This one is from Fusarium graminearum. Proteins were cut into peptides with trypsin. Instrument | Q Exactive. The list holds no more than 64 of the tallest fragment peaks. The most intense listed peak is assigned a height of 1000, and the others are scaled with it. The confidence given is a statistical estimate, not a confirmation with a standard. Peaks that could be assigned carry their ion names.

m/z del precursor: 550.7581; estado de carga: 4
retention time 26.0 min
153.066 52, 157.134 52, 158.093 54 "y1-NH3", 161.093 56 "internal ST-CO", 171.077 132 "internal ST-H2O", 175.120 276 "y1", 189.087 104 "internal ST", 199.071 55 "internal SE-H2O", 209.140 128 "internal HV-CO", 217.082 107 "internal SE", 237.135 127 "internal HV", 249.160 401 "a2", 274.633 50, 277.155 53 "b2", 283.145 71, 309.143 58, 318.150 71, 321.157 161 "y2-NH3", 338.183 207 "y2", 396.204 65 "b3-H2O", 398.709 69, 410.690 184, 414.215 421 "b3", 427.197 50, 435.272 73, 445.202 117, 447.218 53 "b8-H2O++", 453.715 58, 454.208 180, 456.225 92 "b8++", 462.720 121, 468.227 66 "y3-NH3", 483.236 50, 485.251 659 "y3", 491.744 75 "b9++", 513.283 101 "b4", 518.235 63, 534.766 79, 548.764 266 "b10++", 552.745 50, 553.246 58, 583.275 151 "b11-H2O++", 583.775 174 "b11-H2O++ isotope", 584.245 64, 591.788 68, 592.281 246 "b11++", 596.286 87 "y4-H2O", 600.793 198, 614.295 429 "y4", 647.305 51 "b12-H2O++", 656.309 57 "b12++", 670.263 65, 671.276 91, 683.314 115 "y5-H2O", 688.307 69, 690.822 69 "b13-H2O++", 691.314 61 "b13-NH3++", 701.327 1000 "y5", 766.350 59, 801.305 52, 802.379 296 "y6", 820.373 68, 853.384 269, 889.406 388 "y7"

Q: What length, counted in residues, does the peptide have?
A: 19 amino acid residues.

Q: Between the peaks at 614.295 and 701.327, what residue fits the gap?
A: Observed difference: 87.032. Matching residue: serine (S). Residue mass: 87.032.

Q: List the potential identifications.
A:
  YIHVSSHSANSQSTSEFYR [0.99]